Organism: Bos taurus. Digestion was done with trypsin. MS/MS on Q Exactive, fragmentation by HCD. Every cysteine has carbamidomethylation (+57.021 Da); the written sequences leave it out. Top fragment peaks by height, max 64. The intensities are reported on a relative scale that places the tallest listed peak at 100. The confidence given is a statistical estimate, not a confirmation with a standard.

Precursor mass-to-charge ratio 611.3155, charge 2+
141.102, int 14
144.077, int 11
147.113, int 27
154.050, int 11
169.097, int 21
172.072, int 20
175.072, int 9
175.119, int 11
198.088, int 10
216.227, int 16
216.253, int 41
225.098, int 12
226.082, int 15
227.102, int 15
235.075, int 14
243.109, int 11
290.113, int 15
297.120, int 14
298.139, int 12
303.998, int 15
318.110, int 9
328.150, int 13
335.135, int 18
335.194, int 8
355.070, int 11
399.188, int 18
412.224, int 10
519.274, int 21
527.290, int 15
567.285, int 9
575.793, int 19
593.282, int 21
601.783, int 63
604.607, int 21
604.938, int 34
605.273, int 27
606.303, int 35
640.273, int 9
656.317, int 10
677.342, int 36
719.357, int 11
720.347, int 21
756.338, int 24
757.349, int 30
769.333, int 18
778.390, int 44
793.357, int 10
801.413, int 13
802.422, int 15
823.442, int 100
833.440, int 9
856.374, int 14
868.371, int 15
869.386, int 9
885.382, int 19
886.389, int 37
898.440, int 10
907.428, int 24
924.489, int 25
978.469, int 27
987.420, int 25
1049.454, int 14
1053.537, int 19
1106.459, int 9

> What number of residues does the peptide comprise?
Number of residues: 12.

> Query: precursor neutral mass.
The value is 1220.616 Da, the product of (m/z − 1.00728) and 2.

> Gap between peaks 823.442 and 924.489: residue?
The match is threonine (T): gap 101.047, residue mass 101.048.

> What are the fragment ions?
a2: 141.10
b2: 169.10
y1: 175.12
b3: 298.14
int. PET: 328.15
b4: 399.19
y8^2+: 412.22
y5: 527.29
b6: 567.29
y11^2+: 575.79
y8: 823.44
y9: 924.49
y10: 1053.54

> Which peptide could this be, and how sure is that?
APETPAQGPTPR
Assignment confidence: near certain
Apparently also in the isolation window: NGYEYEESTK, 2+, precursor 610.26. Ions: y1 147.11, b2 172.07, b3 335.14, y3 335.19, y5 593.28, y6 756.34, y7 885.38